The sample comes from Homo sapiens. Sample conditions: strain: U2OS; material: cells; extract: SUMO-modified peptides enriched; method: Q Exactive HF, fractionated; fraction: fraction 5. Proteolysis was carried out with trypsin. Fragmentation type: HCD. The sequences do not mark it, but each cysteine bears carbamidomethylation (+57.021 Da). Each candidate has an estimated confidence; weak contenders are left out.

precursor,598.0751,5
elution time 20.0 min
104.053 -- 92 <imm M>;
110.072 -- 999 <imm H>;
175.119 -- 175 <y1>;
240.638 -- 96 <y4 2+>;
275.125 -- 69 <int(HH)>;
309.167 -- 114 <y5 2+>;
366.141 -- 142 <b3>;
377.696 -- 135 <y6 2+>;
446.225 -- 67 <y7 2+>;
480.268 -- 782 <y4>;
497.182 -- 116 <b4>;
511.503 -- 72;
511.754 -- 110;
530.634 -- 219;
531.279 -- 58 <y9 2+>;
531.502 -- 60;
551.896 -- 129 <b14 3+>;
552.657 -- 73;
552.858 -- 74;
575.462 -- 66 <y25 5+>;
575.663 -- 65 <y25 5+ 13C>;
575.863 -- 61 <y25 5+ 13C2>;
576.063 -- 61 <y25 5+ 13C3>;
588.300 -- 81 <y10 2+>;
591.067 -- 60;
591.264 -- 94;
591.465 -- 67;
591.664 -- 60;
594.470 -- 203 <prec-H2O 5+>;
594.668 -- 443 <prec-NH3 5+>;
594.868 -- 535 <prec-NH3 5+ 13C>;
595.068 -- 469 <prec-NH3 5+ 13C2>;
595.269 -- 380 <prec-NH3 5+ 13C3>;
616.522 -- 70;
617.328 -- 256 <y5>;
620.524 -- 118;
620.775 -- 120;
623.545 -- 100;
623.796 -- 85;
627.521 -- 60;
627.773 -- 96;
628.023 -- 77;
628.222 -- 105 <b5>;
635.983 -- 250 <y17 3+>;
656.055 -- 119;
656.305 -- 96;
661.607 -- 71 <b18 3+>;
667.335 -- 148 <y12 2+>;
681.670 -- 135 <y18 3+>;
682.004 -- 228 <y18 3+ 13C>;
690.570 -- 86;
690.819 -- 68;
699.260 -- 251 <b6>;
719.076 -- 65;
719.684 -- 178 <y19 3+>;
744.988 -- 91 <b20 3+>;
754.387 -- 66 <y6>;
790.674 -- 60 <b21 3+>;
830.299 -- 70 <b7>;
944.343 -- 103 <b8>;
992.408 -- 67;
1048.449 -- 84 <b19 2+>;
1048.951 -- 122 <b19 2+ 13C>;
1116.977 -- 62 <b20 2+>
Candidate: (ac)-ADHMMAMNHGRFPDGTNGLHHHPAHR
Estimated probability: 0.99
Modified residues: acetylation on the N-terminus; Elemental formula: C125H184N46O35S3; Calculated mass: 2985.3194 Da; Intensity explained: 78%; Backbone bonds with an ion: 17 of 25; Measured neutral mass: 2985.339 Da